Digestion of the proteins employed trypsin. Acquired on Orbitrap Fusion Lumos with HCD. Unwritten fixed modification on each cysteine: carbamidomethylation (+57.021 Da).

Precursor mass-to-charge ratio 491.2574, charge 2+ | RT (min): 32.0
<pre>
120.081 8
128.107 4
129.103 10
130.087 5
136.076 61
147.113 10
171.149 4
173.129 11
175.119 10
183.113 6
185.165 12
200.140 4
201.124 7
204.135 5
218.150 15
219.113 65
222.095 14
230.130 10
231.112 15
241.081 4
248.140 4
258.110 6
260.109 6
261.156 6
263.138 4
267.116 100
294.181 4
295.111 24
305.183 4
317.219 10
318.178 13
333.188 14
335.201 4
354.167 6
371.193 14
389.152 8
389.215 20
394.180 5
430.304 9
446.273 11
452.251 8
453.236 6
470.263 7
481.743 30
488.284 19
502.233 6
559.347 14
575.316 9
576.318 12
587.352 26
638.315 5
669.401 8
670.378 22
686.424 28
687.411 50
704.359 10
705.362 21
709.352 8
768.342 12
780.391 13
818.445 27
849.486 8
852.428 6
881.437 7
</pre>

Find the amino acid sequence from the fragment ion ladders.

Converting the precursor at m/z 491.2574 (2+) to neutral mass gives 980.500 Da.

Starting from water plus a proton (19.018), the y series reads from the C-terminus:
y1 147.113: +128.095 = K
y2 218.150: +71.037 = A
y3 317.219: +99.069 = V
y4 430.304: +113.085 = L/I
y5 559.347: +129.043 = E
y6 687.411: +128.064 = Q
y7 818.445: +131.034 = M
Going from the last y ion to the whole peptide (MH+): 163.06 = Y

matched_peptide = YMQELVAK; calculated_mass = 980.500 Da. The masses do not tell L from I, so that choice is not read from the ladders.

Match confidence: confident, 99%
Ion assignments: 267.116 is a(2)+; 136.076 is Imm-Y; 687.411 is y(6)+; 818.445 is y(7)+; 295.111 is b(2)+; 670.378 is y(6)-NH3+; 218.150 is y(2)+; 371.193 is int QEL; 559.347 is y(5)+; 129.103 is y(1)-H2O+; 147.113 is y(1)+; 317.219 is y(3)+; 430.304 is y(4)+; 669.401 is y(6)-H2O+; 389.152 is int MQE; 201.124 is y(2)-NH3+; 470.263 is int QELV; 502.233 is int MQEL; 130.087 is y(1)-NH3+; 200.140 is y(2)-H2O+; 335.201 is y(6)-H2O++
Apparently also in the isolation window: QFEELSAR [z=2] - 175.119 is y(1)+; 333.188 is y(3)+; 446.273 is y(4)+; 575.316 is y(5)+; 704.359 is y(6)+